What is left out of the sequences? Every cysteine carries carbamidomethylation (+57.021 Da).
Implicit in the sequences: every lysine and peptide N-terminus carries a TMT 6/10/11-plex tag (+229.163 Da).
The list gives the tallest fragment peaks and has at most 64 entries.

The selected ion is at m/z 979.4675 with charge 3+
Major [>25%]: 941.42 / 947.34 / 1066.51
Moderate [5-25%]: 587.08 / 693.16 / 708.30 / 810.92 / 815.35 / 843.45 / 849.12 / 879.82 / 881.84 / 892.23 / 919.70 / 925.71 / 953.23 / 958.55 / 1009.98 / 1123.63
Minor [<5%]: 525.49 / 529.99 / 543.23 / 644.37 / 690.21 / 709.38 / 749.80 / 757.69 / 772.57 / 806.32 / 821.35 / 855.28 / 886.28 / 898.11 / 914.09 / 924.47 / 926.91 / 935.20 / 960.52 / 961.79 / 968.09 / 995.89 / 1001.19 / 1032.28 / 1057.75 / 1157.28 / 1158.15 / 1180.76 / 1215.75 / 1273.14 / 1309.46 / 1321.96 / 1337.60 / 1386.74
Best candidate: NKKNPDEDEFLINS(+79.97)DDEM(+15.99)
Reliability: very high
Also possible: n/a
Modified residues: phosphorylation on S14 and oxidation on M18
Formula: C113[13C]12H198N26[15N]3O47PS
Precursor mass error: +1.4 ppm
Backbone bonds with an ion: 9 of 17
Stretches of unproven order: N1-K3, N4-D6, N13-D16, E17-M18
Identified fragments: {"529.99": "b3²⁺", "693.16": "b6²⁺", "708.30": "y6-H3PO4", "709.38": "y6-H3PO4 13C", "757.69": "b7²⁺", "806.32": "y6", "815.35": "b8²⁺", "849.12": "b16-H3PO4³⁺", "879.82": "b9²⁺", "881.84": "b16³⁺", "892.23": "b17-H3PO4³⁺", "953.23": "b10²⁺", "1009.98": "b11²⁺", "1066.51": "b12²⁺", "1273.14": "b16-H3PO4²⁺", "1337.60": "b17-H3PO4²⁺"}

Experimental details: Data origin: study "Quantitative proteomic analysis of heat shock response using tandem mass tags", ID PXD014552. The sample was sourced from Saccharomyces cerevisiae. Sample conditions: run type: fraction series; method: TMT 2-plex, multinotch SPS-MS3, Orbitrap Fusion; fraction: super-fraction 11. Expect fragment mass errors of up to 0.5 m/z.